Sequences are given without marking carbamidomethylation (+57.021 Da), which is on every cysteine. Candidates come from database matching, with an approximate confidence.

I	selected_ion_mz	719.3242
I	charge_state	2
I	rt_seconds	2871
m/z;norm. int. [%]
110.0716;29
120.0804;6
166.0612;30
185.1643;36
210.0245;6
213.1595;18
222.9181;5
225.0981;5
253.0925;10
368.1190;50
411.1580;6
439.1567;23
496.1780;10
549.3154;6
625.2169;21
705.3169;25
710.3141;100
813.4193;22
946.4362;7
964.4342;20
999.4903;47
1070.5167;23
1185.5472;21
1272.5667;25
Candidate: [Formyl]-HSDAGEYTFVAGR (confidence 0.90)
Calculated monoisotopic mass: 1436.6321 Da | Intensity explained: 79% | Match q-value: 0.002 | Species: Mus musculus | Measured neutral mass: 1436.634 Da | Residues the ladder does not order: Y7-T8, F9-R13
Ions assigned: 110.07 [Imm-H], 120.08 [Imm-F], 166.06 [b1], 225.10 [a2], 253.09 [b2], 368.12 [b3], 411.16 [a4], 439.16 [b4], 496.18 [b5], 549.32 [y5], 625.22 [b6], 710.31 [precursor-18^2], 813.42 [y7], 999.49 [y9], 1070.52 [y10], 1185.55 [y11], 1272.57 [y12]

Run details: Organism of origin: Mus musculus. The sample: extract: anion exchange (Resource Q) protein complex fraction, SDS-PAGE lane in-gel digest. Digest: trypsin. The mass spectrometer used was Q Exactive, with HCD as the fragmentation method.